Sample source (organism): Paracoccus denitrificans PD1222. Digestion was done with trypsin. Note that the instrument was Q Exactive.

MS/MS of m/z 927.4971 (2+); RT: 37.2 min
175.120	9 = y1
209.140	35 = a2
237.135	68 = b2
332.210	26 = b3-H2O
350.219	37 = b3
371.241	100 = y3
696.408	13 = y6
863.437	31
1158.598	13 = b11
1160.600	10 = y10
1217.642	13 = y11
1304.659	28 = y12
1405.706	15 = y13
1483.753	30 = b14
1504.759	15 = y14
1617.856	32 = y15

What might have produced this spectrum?
HVIVTSGPTHEPIDPVR, probability 99%

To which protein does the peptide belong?
Coenzyme A biosynthesis bifunctional protein CoaBC (coaBC, A1B934), residues 215 to 231.

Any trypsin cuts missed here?
Zero missed sites.

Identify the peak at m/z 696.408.
For m/z 696.408, the assignment is y6: the last 6 residues (PIDPVR), charge 1+.

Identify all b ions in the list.
b2, b3, b11 and b14.